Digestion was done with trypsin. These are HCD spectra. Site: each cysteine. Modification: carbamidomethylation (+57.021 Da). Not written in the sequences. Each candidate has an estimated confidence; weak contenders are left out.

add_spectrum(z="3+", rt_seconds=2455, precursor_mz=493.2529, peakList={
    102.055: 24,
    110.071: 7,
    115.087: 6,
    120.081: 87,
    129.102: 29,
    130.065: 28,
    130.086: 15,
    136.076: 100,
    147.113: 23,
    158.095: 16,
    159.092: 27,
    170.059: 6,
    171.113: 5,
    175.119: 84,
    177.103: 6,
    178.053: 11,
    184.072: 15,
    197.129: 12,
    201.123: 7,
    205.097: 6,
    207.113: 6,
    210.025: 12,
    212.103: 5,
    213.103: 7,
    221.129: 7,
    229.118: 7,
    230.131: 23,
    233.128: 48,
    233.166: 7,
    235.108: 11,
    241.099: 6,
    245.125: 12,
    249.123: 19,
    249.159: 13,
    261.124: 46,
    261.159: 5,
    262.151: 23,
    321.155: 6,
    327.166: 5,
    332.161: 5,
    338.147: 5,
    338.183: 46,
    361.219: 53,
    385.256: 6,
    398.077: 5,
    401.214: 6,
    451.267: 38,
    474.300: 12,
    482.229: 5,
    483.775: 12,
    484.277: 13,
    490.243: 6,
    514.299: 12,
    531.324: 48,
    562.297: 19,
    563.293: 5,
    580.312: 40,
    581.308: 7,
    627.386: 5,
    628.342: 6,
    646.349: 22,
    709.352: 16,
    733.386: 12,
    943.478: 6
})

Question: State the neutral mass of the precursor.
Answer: Applying (m/z − 1.00728) × 3 yields 1476.737 Da.

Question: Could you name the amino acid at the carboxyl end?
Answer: Arginine, symbol R.

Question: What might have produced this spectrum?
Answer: WAPYLNSN(deam)GLVSR
Confidence in the match: 99%

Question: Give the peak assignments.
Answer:
136.076 Imm-Y
158.095 y1-NH3+
159.092 Imm-W
175.119 y1+
230.131 a2+
245.125 y2-NH3+
262.151 y2+
332.161 internal APY
361.219 y3+
474.300 y4+
514.299 y5-NH3+
531.324 y5+
562.297 y10++
628.342 y6-H2O+
646.349 y6+
733.386 y7+
943.478 y9-NH3+

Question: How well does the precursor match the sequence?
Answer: The mass error is +0.5 ppm, as the calculated m/z is 493.2527.

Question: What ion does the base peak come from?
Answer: m/z: 136.076 | Ion: Imm-Y | Description: the immonium ion of tyrosine

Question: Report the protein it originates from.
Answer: Dynein regulatory complex subunit 7 (DRC7, Q8IY82), residues 449 to 461.